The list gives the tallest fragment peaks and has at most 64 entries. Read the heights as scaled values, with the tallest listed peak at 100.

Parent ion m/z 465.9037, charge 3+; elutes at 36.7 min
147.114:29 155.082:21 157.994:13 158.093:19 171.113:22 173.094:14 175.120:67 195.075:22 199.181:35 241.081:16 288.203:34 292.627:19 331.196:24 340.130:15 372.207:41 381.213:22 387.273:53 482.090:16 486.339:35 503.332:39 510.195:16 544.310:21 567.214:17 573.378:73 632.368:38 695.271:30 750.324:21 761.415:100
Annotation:
| m/z | ion |
|---|---|
| 158.093 | y1-NH3 |
| 175.120 | y1 |
| 288.203 | y2 |
| 387.273 | y3 |
| 486.339 | y4 |
| 567.214 | b5 |
| 573.378 | y5 |
| 695.271 | b6 |
ID: AQHDDQQSVVLR - 0.99
Precursor error: -0.7 ppm
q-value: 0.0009
Protein match: Arf-GAP with Rho-GAP domain, ANK repeat and PH domain-containing protein 3 (Arap3, Q8R5G7)
Protein's organism: Mus musculus
Order not fixed by the main ion series: A1-D5

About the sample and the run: The sample derives from Mus musculus. Peptides were produced with trypsin as the protease. Mass spectrometer Orbitrap Exploris 480, fragmentation HCD.